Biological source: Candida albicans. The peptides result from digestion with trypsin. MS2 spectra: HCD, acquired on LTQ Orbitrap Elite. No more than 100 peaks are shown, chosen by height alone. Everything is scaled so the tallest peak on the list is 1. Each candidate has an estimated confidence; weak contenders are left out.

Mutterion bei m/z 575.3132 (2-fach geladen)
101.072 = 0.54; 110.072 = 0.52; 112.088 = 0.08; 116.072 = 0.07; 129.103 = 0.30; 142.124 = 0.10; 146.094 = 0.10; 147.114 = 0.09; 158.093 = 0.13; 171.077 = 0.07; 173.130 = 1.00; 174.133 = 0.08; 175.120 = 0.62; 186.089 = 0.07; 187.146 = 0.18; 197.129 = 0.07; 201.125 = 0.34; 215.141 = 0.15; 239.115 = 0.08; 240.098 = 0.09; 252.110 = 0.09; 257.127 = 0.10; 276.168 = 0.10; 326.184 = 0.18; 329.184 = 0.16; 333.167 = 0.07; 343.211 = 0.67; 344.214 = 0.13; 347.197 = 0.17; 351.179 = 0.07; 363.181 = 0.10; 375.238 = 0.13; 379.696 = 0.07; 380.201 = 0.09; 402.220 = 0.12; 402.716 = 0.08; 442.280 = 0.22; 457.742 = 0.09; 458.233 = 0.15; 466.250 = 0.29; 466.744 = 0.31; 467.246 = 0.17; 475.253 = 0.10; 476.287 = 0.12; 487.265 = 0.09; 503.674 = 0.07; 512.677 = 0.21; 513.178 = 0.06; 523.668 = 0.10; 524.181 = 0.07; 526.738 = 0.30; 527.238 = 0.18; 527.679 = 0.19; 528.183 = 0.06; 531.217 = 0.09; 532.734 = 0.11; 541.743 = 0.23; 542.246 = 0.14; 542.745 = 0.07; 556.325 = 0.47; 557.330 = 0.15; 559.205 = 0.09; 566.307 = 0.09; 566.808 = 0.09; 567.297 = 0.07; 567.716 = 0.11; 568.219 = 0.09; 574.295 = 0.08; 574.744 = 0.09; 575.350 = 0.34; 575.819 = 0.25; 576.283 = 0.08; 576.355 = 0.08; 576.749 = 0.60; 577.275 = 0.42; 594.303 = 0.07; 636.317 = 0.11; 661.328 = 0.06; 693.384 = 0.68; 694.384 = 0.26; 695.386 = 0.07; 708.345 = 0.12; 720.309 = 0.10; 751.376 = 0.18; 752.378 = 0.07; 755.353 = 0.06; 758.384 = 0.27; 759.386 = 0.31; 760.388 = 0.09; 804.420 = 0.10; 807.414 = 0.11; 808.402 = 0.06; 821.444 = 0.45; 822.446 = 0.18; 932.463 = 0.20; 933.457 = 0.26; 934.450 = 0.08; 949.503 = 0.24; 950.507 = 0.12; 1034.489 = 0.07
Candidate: SLQQHNVPAR (99%)
Elemental formula: C48H80N18O15
Theoretical neutral mass: 1148.6051 Da
Error: +5.9 ppm
Share of listed intensity explained: 53%
Backbone bonds with an ion: 7 of 9
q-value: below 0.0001
Species: Candida albicans
Observed mass: 1148.612 Da
Residues the ladder does not order: S1-L2, P8-A9
Ions assigned:
m/z 101.072: immonium Q
m/z 110.072: immonium H
m/z 112.088: immonium R-NH3
m/z 158.093: y1-NH3
m/z 173.130: a2
m/z 174.133: a2 iso1
m/z 175.120: y1
m/z 197.129: int. VP
m/z 201.125: b2
m/z 252.110: int. HN
m/z 257.127: int. QQ
m/z 326.184: y3-NH3
m/z 329.184: b3
m/z 343.211: y3
m/z 344.214: y3 iso1
m/z 347.197: y6²⁺
m/z 351.179: int. HNV
m/z 402.716: y7-NH3²⁺
m/z 442.280: y4
m/z 466.744: y8-NH3²⁺
m/z 467.246: y8-NH3²⁺ iso1
m/z 475.253: y8²⁺
m/z 556.325: y5
m/z 557.330: y5 iso1
m/z 566.307: p-H2O²⁺
m/z 566.808: p-H2O²⁺ iso1
m/z 577.275: b5-NH3
m/z 594.303: b5
m/z 693.384: y6
m/z 694.384: y6 iso1
m/z 695.386: y6 iso2
m/z 708.345: b6
m/z 804.420: y7-NH3
m/z 807.414: b7
m/z 821.444: y7
m/z 822.446: y7 iso1
m/z 949.503: y8
m/z 950.507: y8 iso1
Probably co-isolated: ITSSPSSPASGR/2 at m/z 573.79, with b2 215.141, y5 487.265, y6 574.295, y7 661.328, y8 758.384